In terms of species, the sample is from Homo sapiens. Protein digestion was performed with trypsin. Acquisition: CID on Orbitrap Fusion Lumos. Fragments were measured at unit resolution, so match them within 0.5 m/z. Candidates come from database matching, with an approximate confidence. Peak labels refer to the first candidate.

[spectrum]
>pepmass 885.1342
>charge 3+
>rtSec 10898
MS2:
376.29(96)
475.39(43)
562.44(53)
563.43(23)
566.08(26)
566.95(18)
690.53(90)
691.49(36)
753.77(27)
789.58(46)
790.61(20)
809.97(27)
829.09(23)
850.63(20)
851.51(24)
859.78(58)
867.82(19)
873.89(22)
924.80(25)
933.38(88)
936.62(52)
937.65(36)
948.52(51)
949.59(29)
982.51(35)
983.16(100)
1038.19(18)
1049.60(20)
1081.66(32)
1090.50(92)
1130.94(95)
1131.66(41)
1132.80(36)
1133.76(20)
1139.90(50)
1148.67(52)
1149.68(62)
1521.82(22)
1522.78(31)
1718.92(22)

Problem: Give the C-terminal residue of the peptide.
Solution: Lysine, i.e. K.

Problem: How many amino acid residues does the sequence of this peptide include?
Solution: It contains 21 residues.

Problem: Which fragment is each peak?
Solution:
- y1, 376.29
- b19²⁺, 1090.50
- y4, 690.53
- b16²⁺, 933.38
- b15²⁺, 859.78
- y3, 562.44
- b9, 1148.67
- y6, 936.62
- b7, 948.52
- b20²⁺, 1139.90
- y5, 789.58
- y2, 475.39
- b9-NH3, 1131.66
- y6 isotope, 937.65
- y4 isotope, 691.49
- b17²⁺, 982.51
- b7 isotope, 949.59
- b14²⁺, 809.97
- y12²⁺, 753.77
- y3 isotope, 563.43
- b13, 1521.82
- b15-H2O²⁺, 850.63
- b8, 1049.60
- y5 isotope, 790.61

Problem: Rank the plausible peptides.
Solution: (tmt)-DDNGFGLTVSGDNPVFVQSVK(tmt)
Confidence: 99%
Other candidates: none close

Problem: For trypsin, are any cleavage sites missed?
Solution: None.

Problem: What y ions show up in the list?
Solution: y1, y2, y3, y4, y5, y6 and y12.

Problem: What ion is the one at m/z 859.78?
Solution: For m/z 859.78, the assignment is b15²⁺: the first 15 residues (DDNGFGLTVSGDNPV), charge 2+.